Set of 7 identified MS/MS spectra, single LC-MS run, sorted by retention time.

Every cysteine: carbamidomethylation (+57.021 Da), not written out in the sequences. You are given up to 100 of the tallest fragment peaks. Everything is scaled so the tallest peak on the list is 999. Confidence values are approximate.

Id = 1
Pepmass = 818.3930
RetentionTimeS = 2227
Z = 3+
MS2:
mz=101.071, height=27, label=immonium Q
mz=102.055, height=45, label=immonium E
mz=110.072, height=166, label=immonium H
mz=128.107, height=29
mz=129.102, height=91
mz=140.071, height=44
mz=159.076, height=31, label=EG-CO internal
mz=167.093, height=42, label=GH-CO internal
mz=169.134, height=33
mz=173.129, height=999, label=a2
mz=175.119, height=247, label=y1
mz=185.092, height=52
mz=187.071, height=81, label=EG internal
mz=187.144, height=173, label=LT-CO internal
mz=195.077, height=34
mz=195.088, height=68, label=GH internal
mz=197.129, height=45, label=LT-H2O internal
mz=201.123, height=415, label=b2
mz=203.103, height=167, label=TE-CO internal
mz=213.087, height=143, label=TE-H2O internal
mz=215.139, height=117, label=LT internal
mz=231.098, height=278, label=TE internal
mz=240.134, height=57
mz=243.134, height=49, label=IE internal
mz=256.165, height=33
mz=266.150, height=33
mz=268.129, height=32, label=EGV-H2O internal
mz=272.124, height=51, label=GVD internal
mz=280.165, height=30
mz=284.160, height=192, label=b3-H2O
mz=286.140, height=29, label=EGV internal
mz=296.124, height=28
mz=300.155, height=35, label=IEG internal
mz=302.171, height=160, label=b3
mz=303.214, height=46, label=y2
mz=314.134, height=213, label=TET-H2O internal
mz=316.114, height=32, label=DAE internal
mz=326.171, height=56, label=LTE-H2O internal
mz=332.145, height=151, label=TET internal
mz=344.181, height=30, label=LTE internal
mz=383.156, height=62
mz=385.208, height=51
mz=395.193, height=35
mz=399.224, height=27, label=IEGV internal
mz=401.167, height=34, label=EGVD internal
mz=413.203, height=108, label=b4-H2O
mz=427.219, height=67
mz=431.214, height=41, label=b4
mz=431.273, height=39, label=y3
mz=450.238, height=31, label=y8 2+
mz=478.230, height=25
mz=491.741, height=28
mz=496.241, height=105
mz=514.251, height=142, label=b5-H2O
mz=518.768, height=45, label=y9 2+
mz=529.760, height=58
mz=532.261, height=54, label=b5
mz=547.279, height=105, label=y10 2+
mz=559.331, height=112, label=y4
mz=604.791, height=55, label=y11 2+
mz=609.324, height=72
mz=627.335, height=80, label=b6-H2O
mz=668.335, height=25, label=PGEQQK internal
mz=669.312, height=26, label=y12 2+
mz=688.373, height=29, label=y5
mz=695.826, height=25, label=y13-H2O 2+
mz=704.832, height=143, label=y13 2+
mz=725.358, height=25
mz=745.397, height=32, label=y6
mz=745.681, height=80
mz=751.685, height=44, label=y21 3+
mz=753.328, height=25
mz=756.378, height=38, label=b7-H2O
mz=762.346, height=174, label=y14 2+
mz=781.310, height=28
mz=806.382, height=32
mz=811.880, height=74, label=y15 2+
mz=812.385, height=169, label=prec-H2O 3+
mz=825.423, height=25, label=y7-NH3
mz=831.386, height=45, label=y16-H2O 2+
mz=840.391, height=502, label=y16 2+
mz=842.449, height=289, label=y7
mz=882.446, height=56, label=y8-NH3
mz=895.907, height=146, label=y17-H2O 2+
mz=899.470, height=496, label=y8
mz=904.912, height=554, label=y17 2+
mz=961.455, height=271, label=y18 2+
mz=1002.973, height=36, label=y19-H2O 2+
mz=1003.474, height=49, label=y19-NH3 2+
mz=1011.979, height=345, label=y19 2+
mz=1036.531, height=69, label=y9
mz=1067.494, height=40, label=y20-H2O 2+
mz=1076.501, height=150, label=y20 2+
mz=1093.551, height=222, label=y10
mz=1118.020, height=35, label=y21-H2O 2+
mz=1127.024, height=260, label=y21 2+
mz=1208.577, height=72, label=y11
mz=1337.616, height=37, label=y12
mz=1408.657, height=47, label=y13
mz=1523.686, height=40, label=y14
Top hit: SLTETIEGVDAEDGHGPGEQQKR
Estimated confidence: 99%
Molecular formula: C100H161N31O41; Calculated monoisotopic mass: 2452.1466 Da; Taxon: Homo sapiens

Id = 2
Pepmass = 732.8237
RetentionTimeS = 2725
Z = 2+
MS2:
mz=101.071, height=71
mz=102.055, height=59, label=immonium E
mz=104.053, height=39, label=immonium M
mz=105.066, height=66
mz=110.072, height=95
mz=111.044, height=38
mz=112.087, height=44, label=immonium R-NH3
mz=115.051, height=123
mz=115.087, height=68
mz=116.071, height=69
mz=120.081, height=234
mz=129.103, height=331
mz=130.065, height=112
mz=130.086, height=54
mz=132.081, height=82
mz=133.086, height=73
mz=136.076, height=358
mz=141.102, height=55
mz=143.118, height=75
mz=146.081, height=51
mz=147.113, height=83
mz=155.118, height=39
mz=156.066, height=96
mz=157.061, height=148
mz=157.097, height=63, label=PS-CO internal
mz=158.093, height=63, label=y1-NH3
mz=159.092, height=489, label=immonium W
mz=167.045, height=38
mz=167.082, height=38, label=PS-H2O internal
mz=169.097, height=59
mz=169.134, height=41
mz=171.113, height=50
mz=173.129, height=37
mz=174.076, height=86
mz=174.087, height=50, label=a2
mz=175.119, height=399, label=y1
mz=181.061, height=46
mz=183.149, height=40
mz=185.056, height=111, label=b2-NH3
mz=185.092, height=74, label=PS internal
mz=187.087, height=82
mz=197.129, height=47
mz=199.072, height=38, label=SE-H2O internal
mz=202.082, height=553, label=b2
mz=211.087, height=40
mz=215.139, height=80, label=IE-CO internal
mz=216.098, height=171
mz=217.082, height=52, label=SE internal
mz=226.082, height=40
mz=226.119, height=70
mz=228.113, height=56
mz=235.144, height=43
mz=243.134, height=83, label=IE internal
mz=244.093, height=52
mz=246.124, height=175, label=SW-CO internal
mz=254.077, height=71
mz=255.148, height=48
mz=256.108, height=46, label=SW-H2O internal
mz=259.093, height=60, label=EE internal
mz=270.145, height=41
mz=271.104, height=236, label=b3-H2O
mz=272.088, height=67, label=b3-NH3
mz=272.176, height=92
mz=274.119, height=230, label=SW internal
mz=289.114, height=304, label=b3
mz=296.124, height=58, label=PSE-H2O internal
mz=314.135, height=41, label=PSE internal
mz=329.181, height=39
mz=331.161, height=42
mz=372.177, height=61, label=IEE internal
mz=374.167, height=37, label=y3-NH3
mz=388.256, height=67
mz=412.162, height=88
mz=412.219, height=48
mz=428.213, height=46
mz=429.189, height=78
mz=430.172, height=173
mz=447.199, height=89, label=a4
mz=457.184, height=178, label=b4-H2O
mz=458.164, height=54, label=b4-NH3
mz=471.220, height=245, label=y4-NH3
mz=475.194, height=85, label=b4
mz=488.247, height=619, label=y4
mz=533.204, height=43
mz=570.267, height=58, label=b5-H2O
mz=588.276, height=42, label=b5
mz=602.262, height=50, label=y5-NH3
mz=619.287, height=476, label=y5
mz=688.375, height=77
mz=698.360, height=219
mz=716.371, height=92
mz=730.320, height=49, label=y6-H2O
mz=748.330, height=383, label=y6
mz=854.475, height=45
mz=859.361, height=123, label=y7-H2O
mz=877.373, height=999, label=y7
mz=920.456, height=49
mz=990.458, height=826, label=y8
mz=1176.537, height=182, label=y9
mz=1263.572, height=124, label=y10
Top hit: SNSWIEEMPSER
Estimated confidence: 99%
Molecular formula: C61H93N17O23S; Calculated monoisotopic mass: 1463.6351 Da

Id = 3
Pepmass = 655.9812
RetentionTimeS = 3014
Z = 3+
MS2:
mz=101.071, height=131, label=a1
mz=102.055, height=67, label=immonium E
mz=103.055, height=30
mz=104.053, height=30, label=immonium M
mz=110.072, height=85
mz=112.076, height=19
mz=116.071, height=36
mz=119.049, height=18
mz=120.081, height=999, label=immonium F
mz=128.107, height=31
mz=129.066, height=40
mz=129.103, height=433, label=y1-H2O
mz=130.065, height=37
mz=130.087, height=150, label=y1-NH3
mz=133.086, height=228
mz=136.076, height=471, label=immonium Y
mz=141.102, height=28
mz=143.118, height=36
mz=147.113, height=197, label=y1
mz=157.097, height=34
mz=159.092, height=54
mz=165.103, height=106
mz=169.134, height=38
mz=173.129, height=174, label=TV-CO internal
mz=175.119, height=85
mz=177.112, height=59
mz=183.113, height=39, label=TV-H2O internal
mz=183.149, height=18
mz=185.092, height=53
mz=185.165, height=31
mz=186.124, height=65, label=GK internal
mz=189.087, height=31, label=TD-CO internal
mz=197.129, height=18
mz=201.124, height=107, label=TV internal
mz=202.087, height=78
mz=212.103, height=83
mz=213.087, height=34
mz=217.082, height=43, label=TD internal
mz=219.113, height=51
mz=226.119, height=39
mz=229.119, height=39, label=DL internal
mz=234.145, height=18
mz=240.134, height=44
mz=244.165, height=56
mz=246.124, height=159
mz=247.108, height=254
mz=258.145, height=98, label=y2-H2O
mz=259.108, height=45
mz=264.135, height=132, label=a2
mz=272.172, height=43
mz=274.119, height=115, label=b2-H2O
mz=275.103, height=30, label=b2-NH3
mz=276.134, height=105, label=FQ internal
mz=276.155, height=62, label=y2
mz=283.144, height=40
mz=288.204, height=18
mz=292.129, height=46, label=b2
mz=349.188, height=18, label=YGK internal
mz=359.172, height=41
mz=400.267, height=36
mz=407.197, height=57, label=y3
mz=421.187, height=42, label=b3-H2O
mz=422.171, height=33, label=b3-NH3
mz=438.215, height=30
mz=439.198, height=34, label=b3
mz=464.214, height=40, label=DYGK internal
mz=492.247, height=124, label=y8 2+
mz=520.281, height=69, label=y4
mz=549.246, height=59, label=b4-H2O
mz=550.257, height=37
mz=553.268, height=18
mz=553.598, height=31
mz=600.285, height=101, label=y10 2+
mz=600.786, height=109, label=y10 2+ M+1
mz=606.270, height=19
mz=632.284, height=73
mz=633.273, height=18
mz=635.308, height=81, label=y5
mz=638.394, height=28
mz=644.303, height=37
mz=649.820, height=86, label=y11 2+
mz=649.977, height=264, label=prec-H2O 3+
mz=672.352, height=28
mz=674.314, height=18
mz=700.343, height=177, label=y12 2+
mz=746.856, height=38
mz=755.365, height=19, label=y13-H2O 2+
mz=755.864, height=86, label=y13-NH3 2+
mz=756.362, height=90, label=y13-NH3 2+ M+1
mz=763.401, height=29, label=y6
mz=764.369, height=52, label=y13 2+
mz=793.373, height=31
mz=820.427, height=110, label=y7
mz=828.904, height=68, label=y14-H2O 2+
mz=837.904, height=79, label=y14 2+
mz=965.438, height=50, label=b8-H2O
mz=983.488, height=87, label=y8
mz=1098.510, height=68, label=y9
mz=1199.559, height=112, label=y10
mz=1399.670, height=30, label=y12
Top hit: QYFQTVTDYGKDLMEK
Estimated confidence: 99%
Molecular formula: C88H132N20O29S; Calculated monoisotopic mass: 1964.9190 Da; Taxon: Homo sapiens

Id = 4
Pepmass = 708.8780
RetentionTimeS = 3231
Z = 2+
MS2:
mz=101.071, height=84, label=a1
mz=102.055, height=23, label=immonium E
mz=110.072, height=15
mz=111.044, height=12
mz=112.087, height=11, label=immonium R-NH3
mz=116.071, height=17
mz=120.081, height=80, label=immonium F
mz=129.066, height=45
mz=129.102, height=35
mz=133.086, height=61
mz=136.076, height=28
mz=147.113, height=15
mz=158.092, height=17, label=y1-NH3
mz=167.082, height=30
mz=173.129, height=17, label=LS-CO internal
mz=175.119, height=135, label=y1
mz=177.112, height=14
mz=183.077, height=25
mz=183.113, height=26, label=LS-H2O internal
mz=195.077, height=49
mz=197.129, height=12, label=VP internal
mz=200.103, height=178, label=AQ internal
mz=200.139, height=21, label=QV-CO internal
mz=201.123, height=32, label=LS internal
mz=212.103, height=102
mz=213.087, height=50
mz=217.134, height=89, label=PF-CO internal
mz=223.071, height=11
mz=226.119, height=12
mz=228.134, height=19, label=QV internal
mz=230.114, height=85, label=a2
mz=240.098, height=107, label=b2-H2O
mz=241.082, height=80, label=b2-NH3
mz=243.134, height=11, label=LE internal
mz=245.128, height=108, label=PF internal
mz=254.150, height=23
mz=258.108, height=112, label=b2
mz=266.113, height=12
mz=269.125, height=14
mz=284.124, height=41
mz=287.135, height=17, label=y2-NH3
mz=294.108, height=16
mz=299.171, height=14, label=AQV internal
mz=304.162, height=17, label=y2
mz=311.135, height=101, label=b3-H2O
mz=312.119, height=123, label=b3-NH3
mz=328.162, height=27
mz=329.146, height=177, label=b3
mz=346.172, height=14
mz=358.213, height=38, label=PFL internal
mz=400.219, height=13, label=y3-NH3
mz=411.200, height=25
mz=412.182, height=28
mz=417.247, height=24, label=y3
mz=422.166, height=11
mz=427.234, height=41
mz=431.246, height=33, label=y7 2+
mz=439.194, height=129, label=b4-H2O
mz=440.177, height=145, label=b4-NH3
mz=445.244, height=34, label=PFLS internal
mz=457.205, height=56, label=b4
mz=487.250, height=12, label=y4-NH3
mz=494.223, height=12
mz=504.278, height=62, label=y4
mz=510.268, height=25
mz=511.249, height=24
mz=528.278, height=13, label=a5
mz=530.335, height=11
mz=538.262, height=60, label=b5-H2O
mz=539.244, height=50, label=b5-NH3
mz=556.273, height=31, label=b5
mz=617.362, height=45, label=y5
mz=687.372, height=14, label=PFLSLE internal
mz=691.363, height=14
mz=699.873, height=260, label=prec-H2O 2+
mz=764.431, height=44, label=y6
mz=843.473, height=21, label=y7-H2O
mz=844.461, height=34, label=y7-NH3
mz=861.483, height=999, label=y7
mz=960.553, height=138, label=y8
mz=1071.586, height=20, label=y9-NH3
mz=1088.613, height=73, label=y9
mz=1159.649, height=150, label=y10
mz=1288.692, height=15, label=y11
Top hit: QEAQVPFLSLER
Estimated confidence: 99%
Molecular formula: C63H101N17O20; Calculated monoisotopic mass: 1415.7409 Da; Taxon: Homo sapiens

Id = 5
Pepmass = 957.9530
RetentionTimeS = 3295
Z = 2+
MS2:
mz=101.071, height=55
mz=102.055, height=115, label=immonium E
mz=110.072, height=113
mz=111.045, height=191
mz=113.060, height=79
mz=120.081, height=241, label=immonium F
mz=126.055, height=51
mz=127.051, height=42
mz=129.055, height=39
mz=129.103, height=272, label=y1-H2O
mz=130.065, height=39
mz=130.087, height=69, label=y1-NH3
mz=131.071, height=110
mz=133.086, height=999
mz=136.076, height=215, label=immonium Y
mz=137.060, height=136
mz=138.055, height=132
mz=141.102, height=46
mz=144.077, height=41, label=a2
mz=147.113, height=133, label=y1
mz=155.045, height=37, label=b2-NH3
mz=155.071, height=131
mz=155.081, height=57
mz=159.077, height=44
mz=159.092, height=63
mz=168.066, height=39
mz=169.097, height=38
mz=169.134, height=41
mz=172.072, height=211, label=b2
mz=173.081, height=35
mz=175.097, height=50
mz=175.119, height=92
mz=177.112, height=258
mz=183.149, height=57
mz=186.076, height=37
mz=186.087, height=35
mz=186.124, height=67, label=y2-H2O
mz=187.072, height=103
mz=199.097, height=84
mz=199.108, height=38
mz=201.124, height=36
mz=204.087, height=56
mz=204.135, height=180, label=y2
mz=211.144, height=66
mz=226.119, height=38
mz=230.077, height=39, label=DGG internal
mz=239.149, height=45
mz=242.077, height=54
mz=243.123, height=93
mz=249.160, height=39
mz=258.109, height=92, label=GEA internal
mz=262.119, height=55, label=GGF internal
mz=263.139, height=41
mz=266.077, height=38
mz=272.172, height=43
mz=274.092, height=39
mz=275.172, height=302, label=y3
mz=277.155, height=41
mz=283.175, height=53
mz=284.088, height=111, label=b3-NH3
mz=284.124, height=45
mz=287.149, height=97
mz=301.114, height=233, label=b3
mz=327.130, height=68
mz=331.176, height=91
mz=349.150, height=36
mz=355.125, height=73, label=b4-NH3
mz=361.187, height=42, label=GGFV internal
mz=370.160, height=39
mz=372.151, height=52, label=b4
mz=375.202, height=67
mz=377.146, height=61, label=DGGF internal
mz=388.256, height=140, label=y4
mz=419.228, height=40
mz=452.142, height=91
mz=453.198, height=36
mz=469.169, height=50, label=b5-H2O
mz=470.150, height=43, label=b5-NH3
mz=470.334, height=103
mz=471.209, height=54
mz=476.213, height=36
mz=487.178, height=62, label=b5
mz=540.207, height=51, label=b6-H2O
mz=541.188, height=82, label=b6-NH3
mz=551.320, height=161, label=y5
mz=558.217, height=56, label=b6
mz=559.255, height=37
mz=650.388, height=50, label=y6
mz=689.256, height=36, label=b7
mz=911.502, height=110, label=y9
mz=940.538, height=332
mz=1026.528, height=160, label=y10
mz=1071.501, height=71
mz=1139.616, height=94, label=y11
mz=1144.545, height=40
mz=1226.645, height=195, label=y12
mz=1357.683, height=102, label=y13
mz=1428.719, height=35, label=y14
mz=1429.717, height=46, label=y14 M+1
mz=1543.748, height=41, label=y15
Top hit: NGEADAMSLDGGFVYIAGK
Estimated confidence: 99%
Molecular formula: C83H127N21O29S; Calculated monoisotopic mass: 1913.8829 Da; Taxon: Homo sapiens

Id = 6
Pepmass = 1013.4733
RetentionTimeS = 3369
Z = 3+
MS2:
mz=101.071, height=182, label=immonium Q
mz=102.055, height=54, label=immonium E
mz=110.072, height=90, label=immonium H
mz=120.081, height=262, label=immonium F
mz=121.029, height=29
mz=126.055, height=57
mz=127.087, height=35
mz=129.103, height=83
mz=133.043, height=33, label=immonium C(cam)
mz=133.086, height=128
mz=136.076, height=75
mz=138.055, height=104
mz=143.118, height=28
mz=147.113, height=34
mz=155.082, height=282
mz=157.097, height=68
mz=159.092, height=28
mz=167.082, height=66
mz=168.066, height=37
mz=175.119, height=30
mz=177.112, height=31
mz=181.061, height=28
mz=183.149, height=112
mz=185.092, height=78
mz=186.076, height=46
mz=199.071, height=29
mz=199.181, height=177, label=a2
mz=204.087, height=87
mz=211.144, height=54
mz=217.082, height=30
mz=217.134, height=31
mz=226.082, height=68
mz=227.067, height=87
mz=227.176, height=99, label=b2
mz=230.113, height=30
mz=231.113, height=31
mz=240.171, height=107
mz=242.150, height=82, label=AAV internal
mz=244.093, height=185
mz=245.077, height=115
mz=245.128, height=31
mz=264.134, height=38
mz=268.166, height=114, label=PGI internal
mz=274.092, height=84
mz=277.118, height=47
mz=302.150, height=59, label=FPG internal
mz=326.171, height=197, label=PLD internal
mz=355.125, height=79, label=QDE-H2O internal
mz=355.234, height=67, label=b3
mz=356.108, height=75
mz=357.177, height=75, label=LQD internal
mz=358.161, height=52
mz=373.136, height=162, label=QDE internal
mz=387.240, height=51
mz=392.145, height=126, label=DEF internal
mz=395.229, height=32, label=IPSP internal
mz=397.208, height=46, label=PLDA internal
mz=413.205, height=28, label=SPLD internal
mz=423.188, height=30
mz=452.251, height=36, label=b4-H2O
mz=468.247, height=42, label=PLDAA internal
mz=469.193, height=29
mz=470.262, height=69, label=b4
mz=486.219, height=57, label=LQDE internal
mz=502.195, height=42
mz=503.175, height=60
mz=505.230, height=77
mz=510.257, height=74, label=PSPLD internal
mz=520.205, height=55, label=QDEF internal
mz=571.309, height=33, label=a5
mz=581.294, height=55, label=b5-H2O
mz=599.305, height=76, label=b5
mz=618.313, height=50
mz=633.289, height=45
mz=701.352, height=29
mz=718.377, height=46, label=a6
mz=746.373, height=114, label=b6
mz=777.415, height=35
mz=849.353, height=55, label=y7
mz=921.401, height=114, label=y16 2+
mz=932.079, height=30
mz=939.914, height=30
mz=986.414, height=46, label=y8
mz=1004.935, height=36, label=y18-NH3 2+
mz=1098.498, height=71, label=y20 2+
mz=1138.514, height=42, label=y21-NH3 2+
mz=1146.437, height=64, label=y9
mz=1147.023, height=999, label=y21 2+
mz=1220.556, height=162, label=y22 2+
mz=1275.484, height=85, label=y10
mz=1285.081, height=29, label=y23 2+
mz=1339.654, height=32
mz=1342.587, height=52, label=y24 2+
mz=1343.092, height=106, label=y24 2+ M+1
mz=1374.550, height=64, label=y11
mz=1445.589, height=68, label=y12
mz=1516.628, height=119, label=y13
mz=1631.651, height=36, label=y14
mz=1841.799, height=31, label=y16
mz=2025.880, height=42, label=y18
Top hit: LLQDEFPGIPSPLDAAVECHRGECQAE
Estimated confidence: 99%
Molecular formula: C129H200N36O45S2; Calculated monoisotopic mass: 3037.3910 Da; Taxon: Homo sapiens

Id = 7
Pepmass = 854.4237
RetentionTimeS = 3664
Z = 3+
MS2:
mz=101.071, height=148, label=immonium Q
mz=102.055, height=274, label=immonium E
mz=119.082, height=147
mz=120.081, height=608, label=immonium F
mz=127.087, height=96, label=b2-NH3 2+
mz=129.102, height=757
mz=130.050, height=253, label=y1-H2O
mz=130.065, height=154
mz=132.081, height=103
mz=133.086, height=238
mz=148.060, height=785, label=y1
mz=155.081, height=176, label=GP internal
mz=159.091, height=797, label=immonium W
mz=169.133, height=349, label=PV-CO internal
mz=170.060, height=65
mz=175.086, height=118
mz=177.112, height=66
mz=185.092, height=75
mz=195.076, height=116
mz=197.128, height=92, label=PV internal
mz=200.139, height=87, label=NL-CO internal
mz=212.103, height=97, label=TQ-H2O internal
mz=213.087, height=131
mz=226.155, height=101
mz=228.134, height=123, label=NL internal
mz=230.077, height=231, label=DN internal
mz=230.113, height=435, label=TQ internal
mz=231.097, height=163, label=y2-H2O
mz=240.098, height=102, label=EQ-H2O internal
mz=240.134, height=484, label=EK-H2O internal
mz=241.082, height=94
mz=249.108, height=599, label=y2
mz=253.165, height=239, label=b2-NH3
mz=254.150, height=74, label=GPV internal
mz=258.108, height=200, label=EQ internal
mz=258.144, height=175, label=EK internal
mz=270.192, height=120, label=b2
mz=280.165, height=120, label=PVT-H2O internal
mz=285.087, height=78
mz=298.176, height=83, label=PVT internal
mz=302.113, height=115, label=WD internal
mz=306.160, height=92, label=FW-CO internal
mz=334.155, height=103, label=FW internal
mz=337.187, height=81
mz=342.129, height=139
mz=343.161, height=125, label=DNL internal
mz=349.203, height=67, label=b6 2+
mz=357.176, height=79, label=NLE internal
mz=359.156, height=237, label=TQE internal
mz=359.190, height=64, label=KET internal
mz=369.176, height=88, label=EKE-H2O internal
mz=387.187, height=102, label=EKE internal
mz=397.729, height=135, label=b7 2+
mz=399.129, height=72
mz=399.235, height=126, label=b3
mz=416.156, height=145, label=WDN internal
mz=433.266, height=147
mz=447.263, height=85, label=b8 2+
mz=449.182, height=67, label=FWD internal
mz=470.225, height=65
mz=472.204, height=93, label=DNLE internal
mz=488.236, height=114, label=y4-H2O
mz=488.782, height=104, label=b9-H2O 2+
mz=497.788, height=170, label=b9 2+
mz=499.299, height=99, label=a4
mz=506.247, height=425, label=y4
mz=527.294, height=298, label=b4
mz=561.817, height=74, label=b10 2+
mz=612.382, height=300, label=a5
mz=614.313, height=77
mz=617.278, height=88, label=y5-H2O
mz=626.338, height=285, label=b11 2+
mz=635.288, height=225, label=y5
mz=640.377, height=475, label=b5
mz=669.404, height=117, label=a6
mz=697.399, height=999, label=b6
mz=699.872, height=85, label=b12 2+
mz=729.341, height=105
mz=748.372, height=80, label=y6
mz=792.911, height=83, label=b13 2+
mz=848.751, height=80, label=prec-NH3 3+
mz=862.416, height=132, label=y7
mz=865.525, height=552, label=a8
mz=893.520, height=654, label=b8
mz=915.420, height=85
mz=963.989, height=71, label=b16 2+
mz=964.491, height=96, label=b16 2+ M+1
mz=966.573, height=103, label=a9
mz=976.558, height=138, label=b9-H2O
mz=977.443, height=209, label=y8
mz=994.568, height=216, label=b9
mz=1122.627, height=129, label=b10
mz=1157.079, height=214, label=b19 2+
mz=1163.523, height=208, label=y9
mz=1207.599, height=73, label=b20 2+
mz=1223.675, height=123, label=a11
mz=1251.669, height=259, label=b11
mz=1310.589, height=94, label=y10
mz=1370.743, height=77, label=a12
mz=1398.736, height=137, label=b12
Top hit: LREQLGPVTQEFWDNLEKETE
Estimated confidence: 99%
Molecular formula: C113H173N29O39; Calculated monoisotopic mass: 2560.2445 Da; Taxon: Homo sapiens

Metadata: Biological source: Homo sapiens. The study characterizes chondroitin sulfate linkage and heavy-chain cross-linkage region glycopeptides of the inter-alpha-trypsin inhibitor complex (bikunin) from human plasma, urine and cerebrospinal fluid. Tryptic glycopeptides were enriched by strong anion exchange with stepwise NaCl elution, partially depolymerized with chondroitinase ABC, and analyzed by LC-MS/MS under varying HCD conditions, including sodium adduct analysis and beta elimination. Trypsin digestion, strong anion exchange enrichment with 0.4/0.8/1.6 M NaCl elution, chondroitinase ABC partial depolymerization; LC-MS/MS with HCD on Q Exactive (some on Orbitrap Fusion); variable collision energy and sodium adducts. Fragmentation = HCD.